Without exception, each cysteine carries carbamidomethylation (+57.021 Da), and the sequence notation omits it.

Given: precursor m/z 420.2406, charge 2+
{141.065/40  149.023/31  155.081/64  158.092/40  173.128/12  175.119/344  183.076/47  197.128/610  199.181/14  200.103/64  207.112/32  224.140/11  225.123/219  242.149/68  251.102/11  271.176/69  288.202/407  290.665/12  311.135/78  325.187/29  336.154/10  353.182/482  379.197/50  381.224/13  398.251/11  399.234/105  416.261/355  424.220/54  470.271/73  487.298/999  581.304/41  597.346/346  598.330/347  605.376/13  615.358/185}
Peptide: [-17.0265]-QLQAQLR
Confidence: 99%
Other possibilities: n/a
Molecular formula: C36H62N12O11 | Theoretical neutral mass: 838.4661 Da | Error: +0.6 ppm | Bonds covered: 5 of 6 | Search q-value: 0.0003 | Protein match: ATP-dependent RNA helicase (CELE_F55F8.2, P91340) | Taxon: Caenorhabditis elegans | Neutral mass: 838.467 Da | Residues the ladder does not order: Q1-L2
Peak assignments: y4 at 487.298, a2 at 197.128, b3 at 353.182, y2 at 288.202, y3 at 416.261, y5-NH3 at 598.330, y1 at 175.119, b2 at 225.123, y5 at 615.358, y3-NH3 at 399.234, y4-NH3 at 470.271, y2-NH3 at 271.176, internal-LQ at 242.149, internal-QA at 200.103, b4 at 424.220, y1-NH3 at 158.092, b2-H2O at 207.112, a3 at 325.187, y3-H2O at 398.251, b3-NH3 at 336.154

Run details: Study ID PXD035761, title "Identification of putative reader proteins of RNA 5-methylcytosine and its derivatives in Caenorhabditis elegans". The biological material was derived from Caenorhabditis elegans. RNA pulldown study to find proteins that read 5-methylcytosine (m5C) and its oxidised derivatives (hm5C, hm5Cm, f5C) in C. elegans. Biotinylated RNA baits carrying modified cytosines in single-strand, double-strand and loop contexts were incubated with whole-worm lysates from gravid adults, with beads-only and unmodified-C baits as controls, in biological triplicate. Digested with trypsin. The instrument was Q Exactive. The peak lists were processed by MaxQuant, which moves fragments of known charge to their 1+ m/z.